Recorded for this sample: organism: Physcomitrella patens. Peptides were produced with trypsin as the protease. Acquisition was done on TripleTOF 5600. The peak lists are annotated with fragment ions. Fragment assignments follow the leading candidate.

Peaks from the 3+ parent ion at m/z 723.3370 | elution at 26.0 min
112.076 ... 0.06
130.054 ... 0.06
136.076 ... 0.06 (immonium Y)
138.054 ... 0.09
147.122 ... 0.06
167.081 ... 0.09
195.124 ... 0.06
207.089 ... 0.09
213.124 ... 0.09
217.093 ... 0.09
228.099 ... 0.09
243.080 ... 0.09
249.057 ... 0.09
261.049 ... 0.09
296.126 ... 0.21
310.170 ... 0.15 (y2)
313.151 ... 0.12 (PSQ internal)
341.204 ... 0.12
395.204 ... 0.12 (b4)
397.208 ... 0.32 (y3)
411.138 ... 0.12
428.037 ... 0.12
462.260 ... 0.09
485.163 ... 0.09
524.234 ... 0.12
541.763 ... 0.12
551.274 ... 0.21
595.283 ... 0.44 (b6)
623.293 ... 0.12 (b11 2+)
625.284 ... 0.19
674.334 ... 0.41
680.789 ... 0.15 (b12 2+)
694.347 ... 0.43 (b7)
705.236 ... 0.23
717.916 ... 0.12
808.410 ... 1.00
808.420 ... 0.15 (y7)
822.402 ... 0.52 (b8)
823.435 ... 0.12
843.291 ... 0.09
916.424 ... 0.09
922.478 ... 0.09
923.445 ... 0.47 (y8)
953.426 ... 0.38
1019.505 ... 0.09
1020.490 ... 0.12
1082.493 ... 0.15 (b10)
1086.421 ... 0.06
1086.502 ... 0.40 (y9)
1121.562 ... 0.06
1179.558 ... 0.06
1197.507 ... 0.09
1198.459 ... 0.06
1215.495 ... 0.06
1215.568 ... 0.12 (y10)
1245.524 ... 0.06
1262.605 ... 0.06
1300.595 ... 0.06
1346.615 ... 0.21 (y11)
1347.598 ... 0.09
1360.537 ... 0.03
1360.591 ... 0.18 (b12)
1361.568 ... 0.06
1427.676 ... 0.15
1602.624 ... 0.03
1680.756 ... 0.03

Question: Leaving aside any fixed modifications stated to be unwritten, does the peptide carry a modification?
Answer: No modifications to list.

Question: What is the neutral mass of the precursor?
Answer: Computed: 2166.989 Da. Method: (m/z − 1.00728) × 3.

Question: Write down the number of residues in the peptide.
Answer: It contains 19 residues.

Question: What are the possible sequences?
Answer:
  TGHVEAVQMEYDPSQVSYK (almost certain, 99%)

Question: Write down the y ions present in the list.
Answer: y2, y3, y7, y8, y9, y10 and y11.

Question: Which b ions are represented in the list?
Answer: b4, b6, b7, b8, b10, b11 and b12.

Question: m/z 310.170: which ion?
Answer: m/z 310.170 is y2: the last 2 residues (YK), charge 1+.

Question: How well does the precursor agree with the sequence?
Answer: Calc. m/z 723.3370, error 0.0 ppm.